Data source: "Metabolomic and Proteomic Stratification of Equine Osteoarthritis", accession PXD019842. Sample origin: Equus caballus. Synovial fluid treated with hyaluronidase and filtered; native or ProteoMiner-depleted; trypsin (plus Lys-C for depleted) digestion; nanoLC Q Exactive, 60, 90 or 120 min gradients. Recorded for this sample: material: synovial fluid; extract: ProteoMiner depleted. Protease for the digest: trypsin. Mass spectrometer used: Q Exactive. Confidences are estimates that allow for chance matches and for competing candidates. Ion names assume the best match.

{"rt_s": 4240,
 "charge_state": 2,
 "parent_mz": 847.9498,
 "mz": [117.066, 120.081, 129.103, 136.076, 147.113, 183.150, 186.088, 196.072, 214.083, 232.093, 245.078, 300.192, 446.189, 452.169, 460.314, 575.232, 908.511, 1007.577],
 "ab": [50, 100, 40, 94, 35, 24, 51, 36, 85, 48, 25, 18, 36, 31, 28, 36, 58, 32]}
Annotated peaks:
- 117.07: a1
- 129.10: y1-H2O
- 136.08: imm Y
- 147.11: y1
- 214.08: b2-H2O
- 232.09: b2
- 245.08: internal-DE
- 446.19: b4
- 460.31: y4
- 575.23: b5
- 908.51: y8
- 1007.58: y9
Best hit: [+57.0215]-SSVDELVGIDYSLLK
Conf.: 0.75
Could also be: other (confidence 0.25)
Measured neutral mass: 1693.885 Da